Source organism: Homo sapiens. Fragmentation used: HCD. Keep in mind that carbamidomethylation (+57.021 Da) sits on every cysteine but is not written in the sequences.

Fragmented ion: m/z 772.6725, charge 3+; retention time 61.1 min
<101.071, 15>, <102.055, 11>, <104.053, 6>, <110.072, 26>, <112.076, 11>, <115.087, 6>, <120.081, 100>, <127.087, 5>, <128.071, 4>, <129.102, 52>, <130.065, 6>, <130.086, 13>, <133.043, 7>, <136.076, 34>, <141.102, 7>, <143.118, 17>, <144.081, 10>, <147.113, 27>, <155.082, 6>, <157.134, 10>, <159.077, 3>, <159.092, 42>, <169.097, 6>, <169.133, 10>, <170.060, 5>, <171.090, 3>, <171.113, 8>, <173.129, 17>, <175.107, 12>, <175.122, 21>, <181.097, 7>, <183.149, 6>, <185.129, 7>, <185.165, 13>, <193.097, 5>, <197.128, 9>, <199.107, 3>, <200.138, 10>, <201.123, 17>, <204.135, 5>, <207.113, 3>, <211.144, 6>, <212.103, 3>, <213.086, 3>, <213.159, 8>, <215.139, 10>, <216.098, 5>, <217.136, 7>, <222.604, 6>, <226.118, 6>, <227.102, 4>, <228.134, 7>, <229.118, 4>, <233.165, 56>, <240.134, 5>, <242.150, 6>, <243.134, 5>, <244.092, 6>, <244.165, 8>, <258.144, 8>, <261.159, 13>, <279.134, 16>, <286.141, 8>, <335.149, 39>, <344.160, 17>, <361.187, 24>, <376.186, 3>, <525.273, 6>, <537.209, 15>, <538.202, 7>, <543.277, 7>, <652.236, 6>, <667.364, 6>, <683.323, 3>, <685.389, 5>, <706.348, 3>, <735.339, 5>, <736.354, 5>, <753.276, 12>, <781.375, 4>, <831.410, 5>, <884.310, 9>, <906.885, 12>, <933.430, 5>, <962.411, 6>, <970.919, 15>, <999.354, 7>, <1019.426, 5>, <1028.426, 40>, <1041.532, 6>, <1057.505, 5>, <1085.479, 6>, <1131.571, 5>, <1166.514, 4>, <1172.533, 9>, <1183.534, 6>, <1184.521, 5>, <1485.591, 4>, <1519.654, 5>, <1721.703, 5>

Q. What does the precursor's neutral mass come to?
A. 2314.996 Da. Working: subtract the proton mass 1.00728 from the m/z, then multiply by 3.

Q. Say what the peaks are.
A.
y1 +R: 175.122
y2 +C: 335.149
y4 +SD: 537.209
y5 +D: 652.236
y6 +T: 753.276
y7 +M: 884.310
y8 +D: 999.354
y12: 1485.591
y15(2+) +GNR: 906.885
y16(2+) +Q: 970.919
y17(2+) +D: 1028.426
b2 +FI: 261.159
b3 +D: 376.186
b7: 831.410
b9 +PL: 1041.532
y16-NH3(2+): 962.411
y17-H2O(2+): 1019.426
a2: 233.165
immonium Q: 101.071
immonium E: 102.055
immonium M: 104.053
immonium F: 120.081
immonium C(cam): 133.043

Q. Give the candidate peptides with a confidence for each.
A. FIDQGNRPLFEDMTDSDCR, confident, 99%

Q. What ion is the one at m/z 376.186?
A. m/z 376.186 is b3: the first 3 residues (FID), charge 1+.

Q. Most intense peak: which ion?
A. m/z 120.081 is assigned as immonium F, that is, the immonium ion of phenylalanine.